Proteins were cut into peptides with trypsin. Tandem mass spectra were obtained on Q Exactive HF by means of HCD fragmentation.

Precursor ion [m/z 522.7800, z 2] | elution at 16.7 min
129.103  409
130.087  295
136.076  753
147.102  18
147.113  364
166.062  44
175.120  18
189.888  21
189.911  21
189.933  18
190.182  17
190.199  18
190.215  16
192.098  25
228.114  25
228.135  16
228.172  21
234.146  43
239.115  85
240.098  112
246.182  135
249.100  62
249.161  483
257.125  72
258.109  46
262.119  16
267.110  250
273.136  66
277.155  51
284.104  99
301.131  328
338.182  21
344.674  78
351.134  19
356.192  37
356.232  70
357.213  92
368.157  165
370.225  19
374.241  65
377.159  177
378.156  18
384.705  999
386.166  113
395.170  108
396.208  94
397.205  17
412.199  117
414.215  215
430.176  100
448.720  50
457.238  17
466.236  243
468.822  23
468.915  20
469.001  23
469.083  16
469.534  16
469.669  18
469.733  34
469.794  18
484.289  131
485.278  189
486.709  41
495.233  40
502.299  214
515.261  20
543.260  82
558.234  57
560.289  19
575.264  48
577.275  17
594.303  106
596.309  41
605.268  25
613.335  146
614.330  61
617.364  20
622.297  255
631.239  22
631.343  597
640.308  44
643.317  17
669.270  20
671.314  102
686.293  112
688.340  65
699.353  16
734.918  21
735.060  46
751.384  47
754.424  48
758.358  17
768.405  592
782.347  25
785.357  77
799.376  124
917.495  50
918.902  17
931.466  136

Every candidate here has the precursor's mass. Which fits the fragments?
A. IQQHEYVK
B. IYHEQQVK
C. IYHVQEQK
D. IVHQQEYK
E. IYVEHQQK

It is B, IYHEQQVK. Matches among the b and y ions: 6 for A, 14 for B, 8 for C, 3 for D and 6 for E.

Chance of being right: 99%
Fragment matches:
129.103,y1-H2O
130.087,y1-NH3
136.076,immonium Y
147.113,y1
228.135,internal-QV
228.172,y2-H2O
239.115,internal-HE-CO
240.098,internal-EQ-H2O
246.182,y2
249.100,internal-HE-H2O
249.161,a2
257.125,internal-QQ
258.109,internal-EQ
267.110,internal-HE
273.136,internal-YH-CO
277.155,b2
301.131,internal-YH
356.192,internal-QQV
356.232,y3-H2O
357.213,y3-NH3
368.157,internal-EQQ-H2O
374.241,y3
377.159,internal-HEQ-H2O
384.705,y6 2+
386.166,internal-EQQ
395.170,internal-HEQ
396.208,b3-H2O
414.215,b3
430.176,internal-YHE
466.236,y7 2+
484.289,y4-H2O
485.278,y4-NH3
502.299,y4
515.261,a4
543.260,b4
558.234,internal-YHEQ
613.335,y5-H2O
631.343,y5
671.314,b5
768.405,y6
782.347,b6-NH3
799.376,b6
931.466,y7